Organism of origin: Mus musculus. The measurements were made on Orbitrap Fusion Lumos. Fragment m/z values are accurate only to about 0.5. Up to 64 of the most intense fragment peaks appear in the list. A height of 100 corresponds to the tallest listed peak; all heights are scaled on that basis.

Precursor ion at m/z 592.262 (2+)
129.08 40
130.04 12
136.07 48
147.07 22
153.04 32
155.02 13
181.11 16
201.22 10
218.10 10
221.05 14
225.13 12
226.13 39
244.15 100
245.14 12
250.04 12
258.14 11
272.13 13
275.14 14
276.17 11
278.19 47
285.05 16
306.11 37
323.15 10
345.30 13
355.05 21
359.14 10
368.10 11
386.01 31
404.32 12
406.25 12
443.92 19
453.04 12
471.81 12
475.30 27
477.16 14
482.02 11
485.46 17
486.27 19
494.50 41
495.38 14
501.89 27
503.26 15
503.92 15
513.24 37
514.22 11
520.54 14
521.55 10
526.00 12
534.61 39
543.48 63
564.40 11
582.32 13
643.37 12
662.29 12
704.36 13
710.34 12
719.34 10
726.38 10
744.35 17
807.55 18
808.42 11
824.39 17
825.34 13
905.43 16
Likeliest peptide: T[+79.9663]PPKS[+79.9663]PATPK, probability 0.99
Modifications: phosphorylation on T1 and phosphorylation on S5 | Formula: C46H80N12O20P2 | Bonds covered: 6 of 9 | Organism: Mus musculus
Ion assignments: 129.08: y1-H2O, 147.07: y1, 181.11: b2-H3PO4, 226.13: y2-H2O, 244.15: y2, 278.19: b3-H3PO4, 345.30: y3, 406.25: b4-H3PO4, 486.27: b4-H2O, 501.89: y9²⁺, 513.24: y5, 514.22: y5 isotope, 543.48: p-H3PO4²⁺, 582.32: y6-H3PO4, 662.29: y6-H2O, 710.34: y7-H3PO4, 807.55: y8-H3PO4, 905.43: y8